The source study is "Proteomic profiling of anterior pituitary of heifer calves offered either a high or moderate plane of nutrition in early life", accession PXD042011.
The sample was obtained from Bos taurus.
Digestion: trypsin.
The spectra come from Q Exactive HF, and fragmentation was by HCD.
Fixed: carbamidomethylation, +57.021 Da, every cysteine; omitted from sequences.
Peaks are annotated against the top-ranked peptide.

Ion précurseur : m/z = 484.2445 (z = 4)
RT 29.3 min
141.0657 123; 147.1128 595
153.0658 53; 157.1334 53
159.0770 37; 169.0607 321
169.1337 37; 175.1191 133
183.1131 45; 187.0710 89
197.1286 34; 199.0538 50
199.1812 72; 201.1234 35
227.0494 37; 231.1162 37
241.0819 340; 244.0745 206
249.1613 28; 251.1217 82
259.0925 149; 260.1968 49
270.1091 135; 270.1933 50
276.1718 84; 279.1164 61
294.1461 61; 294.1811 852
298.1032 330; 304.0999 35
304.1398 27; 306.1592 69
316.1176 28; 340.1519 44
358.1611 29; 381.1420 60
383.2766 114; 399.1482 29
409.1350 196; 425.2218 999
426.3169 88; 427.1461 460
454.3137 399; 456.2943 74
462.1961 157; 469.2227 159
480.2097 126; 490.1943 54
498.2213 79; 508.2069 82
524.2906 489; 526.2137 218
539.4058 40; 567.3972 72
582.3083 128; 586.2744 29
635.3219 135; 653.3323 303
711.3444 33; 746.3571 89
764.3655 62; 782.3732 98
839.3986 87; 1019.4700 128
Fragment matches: y1 = 175.12, b2 = 270.19, y2 = 306.16, b3 = 383.28, y3 = 469.22, y4 = 582.31, y5 = 711.34, y8 = 1019.47
Call: RILQLCMGNHELYMR
Match confidence: 90%
Other candidates: none
Molecular formula: C82H136N26O22S3 | Monoisotopic mass: 1932.9485 Da | Explained intensity: 9% | Bonds covered: 8 of 14
Further peaks fit a co-eluting peptide: EGEEVMFK (2+, m/z 484.72): y1 = 147.11, b2 = 187.07, y2 = 294.18, y3 = 425.22, y4 = 524.29, y5 = 653.33, y6 = 782.37, y7 = 839.40